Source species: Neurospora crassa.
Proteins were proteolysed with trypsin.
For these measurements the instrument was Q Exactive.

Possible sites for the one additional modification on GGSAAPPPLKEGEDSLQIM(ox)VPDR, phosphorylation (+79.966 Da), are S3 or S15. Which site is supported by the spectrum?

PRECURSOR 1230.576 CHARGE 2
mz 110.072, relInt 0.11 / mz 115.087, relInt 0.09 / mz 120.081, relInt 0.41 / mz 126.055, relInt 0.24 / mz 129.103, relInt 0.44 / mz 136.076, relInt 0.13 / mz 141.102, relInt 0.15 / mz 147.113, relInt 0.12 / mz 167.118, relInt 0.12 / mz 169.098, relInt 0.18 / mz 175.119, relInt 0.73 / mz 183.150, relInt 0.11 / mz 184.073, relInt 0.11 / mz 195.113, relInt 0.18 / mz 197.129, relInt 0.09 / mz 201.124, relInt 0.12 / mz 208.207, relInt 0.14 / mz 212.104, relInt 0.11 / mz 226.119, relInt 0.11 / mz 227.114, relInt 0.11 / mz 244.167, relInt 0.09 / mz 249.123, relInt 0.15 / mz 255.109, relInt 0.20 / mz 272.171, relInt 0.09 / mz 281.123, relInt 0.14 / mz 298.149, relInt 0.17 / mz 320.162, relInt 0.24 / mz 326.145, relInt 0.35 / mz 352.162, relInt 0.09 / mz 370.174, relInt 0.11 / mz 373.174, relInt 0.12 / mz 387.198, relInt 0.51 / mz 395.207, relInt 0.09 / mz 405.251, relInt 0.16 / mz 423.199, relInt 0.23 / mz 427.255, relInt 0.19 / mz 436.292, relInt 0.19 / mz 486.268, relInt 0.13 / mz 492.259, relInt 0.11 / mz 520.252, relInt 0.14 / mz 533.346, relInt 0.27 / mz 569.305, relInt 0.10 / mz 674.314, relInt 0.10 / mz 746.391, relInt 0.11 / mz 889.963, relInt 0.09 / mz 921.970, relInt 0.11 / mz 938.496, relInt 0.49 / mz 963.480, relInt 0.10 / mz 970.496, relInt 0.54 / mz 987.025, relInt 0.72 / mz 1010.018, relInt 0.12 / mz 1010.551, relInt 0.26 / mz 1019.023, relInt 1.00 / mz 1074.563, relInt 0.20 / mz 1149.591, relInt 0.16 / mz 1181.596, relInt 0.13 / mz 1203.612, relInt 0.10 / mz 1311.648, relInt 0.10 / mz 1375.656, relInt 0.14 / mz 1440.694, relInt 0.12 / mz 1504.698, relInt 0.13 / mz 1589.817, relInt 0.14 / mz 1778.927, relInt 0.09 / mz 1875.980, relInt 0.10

Answer: S3 (GGS(ph)AAPPPLKEGEDSLQIM(ox)VPDR). Supporting ion data: y(18)²⁺ at 1019.023, y(9) at 1074.563 and y(13) at 1504.698. Fit: S3, not S15.

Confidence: 0.99
Fragment matches: 1019.02: y(18)²⁺, 175.12: y(1), 987.03: y(18)-CH4SO²⁺, 970.50: y(17)²⁺, 387.20: y(3), 938.50: y(17)-CH4SO²⁺, 326.15: b(5)-H3PO4, 533.35: int PPPLK, 423.20: b(6)-H3PO4, 255.11: b(4)-H3PO4, 1074.56: y(9), 436.29: int PPLK, 405.25: int PPPL, 520.25: b(7)-H3PO4, 1375.66: y(12), 1504.70: y(13), 1181.60: prec-H3PO4²⁺, 486.27: y(4), 1010.02: y(18)-H2O²⁺, 1440.69: y(13)-CH4SO, 370.17: y(3)-NH3, 921.97: y(16)²⁺, 184.07: b(3)-H3PO4, 746.39: y(6), 569.31: y(5)-CH4SO, 1875.98: y(17)-CH4SO, 1778.93: y(16)-CH4SO